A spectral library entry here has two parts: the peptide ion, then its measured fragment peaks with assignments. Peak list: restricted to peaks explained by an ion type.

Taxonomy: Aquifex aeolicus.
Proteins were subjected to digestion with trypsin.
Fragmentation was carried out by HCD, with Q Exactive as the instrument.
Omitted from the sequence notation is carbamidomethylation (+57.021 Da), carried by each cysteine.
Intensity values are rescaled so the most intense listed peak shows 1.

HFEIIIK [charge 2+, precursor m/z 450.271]
[242.187, 0.052] y_2-H2O
[257.140, 0.209] a_2
[260.197, 0.339] y_2
[277.118, 0.119] internal FE
[285.134, 0.414] b_2
[356.217, 0.043] internal EII
[373.281, 0.090] y_3
[390.203, 0.219] internal FEI
[396.166, 0.143] b_3-H2O
[414.177, 0.327] b_3
[486.365, 0.048] y_4
[499.266, 0.153] a_4
[503.286, 0.099] internal FEII
[527.262, 1.000] b_4
[612.350, 0.216] a_5
[640.346, 0.787] b_5
[753.435, 0.099] b_6
[762.475, 0.267] y_6
Confidence in the match: confident